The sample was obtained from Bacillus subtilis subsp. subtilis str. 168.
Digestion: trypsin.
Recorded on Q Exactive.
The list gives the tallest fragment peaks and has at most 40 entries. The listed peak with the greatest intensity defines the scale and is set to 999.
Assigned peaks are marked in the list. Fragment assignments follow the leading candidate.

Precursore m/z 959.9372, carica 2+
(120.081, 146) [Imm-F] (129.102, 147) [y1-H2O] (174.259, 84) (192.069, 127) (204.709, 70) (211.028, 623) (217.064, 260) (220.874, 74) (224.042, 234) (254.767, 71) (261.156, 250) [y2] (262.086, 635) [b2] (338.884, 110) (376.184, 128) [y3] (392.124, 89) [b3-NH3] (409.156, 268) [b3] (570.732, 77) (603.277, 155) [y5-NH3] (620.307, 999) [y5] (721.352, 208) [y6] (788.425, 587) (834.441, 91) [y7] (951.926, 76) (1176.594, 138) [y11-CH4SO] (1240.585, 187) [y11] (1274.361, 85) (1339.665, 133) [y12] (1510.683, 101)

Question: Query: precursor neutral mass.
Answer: 1917.860 Da, found by subtracting 1.00728 from the m/z and multiplying the difference by 2.

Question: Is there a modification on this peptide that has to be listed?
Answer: Yes, it has oxidation on M1 and oxidation on M10.

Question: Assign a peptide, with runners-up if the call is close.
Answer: M[Oxidation]NFGNVSTAM[Oxidation]ITPFDNK
Probability: 99%